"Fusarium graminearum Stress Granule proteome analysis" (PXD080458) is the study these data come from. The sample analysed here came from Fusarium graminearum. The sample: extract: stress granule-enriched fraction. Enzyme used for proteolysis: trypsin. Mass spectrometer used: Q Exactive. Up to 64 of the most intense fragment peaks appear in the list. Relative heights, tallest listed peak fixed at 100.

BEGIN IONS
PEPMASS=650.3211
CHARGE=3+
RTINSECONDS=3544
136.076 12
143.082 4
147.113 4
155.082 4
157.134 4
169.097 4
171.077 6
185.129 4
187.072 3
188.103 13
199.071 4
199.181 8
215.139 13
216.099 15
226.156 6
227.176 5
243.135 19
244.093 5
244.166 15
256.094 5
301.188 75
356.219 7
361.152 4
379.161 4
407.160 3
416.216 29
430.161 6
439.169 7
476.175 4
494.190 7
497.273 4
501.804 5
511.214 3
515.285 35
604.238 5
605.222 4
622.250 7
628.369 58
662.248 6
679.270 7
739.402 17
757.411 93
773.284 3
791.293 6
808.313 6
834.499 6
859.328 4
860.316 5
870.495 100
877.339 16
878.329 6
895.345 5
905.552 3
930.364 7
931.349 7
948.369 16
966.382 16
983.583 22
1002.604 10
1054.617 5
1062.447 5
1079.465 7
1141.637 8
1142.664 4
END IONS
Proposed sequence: NTYDQGESAILELVDGPK
Confidence: firm
Could also be: none
Theoretical neutral mass: 1947.9426 Da; Intensity explained: 88%; Bond coverage: 16 of 17; Source protein: Uncharacterized protein (FUG_LOCUS35225, A0A2H3FTS4); Taxon: Gibberella zeae; Neutral mass: 1947.941 Da; Order not shown by the fragments: N1-T2
Matched peaks: y8 (870.495), y7 (757.411), y3 (301.188), y6 (628.369), y5 (515.285), y4 (416.216), y9 (983.583), int LE (243.135), y7-H2O (739.402), b9-H2O (948.369), b9 (966.382), b8-H2O (877.339), y2 (244.166), b2 (216.099), a2 (188.103), int LE-CO (215.139), immonium Y (136.076), int IL-CO (199.181), b6 (679.270), b5 (622.250), b10 (1079.465), int ILE (356.219), b4 (494.190), b7-NH3 (791.293), int DQGE (430.161), b6-NH3 (662.248), b7 (808.313), y2-H2O (226.156), b8 (895.345), y10 (1054.617), int IL (227.176), b5-H2O (604.238), b10-NH3 (1062.447), int DQ (244.093), int AI-CO (157.134), b3 (379.161), int AI (185.129), y1 (147.113), int GP (155.082), b5-NH3 (605.222), b3-H2O (361.152), b2-NH3 (199.071), y5-H2O (497.273), b4-H2O (476.175), int YDQ (407.160), int GE (187.072)